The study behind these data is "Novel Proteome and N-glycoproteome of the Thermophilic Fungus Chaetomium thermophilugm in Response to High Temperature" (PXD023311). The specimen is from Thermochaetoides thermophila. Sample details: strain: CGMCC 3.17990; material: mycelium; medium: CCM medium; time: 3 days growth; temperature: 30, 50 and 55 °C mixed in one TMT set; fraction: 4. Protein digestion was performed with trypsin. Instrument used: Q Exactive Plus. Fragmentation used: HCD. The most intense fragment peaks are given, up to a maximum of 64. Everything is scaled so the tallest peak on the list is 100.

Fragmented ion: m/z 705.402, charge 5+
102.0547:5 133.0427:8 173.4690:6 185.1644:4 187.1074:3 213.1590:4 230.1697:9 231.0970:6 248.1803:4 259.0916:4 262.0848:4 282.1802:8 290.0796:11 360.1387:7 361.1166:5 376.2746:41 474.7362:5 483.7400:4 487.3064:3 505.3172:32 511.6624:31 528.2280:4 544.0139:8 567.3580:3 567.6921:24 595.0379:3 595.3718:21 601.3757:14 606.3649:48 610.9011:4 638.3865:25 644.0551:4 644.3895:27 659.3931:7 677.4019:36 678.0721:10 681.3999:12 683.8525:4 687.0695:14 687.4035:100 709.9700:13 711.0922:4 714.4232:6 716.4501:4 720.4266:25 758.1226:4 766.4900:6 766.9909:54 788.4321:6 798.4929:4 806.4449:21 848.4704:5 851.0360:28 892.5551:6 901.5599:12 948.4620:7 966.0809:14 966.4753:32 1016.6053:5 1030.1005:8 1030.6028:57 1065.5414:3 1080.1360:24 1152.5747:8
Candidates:
* [+229.1629]-K[+229.1629]K[+229.1629]FEVVNPATEEVIVSVC[+57.0215]EATEK[+229.1629] (secure, 99%)
Modified residues: a TMT 6/10/11-plex tag on the N-terminus, a TMT 6/10/11-plex tag on K1, a TMT 6/10/11-plex tag on K2, carbamidomethylation on C18 and a TMT 6/10/11-plex tag on K23; Molecular formula: C146[13C]16H268N32[15N]4O47S; Calculated mass: 3521.9826 Da; Share of listed intensity explained: 83%; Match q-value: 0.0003; Protein's organism: Chaetomium thermophilum; Order taken from the database: K1-E4
Fragment matches:
m/z 376.2746: y1
m/z 505.3172: y2
m/z 606.3649: y3
m/z 677.4019: y4
m/z 806.4449: y5
m/z 966.4753: y6
m/z 483.7400: y6 2+
m/z 1065.5414: y7
m/z 1152.5747: y8
m/z 610.9011: b4 2+
m/z 709.9700: b6 2+
m/z 766.9909: b7 2+
m/z 511.6624: b7 3+
m/z 544.0139: b8 3+
m/z 851.0360: b9 2+
m/z 567.6921: b9 3+
m/z 901.5599: b10 2+
m/z 601.3757: b10 3+
m/z 966.0809: b11 2+
m/z 644.3895: b11 3+
m/z 1030.6028: b12 2+
m/z 687.4035: b12 3+
m/z 1080.1360: b13 2+
m/z 720.4266: b13 3+
m/z 758.1226: b14 3+
m/z 487.3064: y2-H2O
m/z 659.3931: y4-H2O
m/z 788.4321: y5-H2O
m/z 948.4620: y6-H2O
m/z 474.7362: y6-H2O 2+
m/z 892.5551: b10-H2O 2+
m/z 185.1644: VI-CO internal
m/z 187.1074: VS internal
m/z 213.1590: VI internal
m/z 231.0970: TE internal
m/z 259.0916: EE internal
m/z 262.0848: C[+57.0215]E-CO internal
m/z 290.0796: C[+57.0215]E internal
m/z 360.1387: TEE internal
m/z 361.1166: C[+57.0215]EA internal
m/z 528.2280: PATEE internal
m/z 102.0547: Imm-E
m/z 133.0427: Imm-C(cam)
m/z 230.1697: intact tag